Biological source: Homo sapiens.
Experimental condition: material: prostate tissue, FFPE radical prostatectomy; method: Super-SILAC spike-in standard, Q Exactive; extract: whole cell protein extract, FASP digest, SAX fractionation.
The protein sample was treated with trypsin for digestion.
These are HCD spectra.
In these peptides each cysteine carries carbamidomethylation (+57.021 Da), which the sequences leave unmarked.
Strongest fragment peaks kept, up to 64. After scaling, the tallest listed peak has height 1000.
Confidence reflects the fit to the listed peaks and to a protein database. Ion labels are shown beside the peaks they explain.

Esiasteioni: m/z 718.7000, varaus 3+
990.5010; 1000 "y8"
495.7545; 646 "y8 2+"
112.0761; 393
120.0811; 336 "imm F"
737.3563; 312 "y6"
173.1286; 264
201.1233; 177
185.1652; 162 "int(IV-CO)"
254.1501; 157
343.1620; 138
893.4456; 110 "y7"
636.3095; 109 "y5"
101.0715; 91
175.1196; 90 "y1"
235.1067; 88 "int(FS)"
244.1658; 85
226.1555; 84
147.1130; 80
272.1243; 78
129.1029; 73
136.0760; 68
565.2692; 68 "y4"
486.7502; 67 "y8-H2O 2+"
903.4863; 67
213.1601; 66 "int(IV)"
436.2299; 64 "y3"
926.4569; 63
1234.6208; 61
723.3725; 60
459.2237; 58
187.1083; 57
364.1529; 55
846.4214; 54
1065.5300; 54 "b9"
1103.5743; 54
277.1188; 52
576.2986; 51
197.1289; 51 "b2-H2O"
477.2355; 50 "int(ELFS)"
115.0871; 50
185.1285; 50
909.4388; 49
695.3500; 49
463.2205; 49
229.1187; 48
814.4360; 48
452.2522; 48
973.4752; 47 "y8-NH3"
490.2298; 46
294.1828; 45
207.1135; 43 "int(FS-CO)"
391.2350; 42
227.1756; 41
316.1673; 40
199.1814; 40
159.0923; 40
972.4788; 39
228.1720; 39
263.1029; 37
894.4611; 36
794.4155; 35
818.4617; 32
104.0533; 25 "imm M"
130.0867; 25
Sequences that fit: {"ITM[Oxidation]ELFSNIVPRTAENFR": 0.90}
PTMs: oxidation on M3 | Chemical formula: C95H152N26O29S | Precursor error: -7.3 ppm | Cleavages seen: 8 of 17 | From protein: E3 SUMO-protein ligase RanBP2 (RANBP2, P49792) | Order not fixed by the main ion series: I1-I9, N16-F17